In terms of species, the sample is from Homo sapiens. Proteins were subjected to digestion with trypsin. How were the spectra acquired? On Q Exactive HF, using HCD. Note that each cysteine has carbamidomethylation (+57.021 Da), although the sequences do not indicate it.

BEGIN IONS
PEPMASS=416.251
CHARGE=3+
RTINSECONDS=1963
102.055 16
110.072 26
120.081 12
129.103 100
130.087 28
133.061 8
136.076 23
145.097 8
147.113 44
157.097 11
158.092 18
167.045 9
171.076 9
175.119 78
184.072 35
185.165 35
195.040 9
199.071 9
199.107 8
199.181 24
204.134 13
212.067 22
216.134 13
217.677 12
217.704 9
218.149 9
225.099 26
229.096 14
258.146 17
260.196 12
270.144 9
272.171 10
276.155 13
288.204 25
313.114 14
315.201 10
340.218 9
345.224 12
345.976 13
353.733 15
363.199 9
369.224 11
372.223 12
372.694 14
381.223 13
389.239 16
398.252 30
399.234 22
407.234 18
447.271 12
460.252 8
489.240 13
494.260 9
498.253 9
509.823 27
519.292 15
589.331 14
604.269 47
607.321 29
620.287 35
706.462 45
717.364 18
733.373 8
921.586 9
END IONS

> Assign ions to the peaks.
y1 147.11
y2 260.20
y6 706.46
y6^2 353.73
y8 921.59
y9^2 509.82
y9^3 340.22
b2 229.10
y1-H2O 129.10
y1-NH3 130.09
y6-NH3^2 345.22
b2-NH3 212.07
int PLHV 447.27
Imm-H 110.07

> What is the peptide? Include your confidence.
{"NNPSKPLHVIK": "fairly confident, 90%"}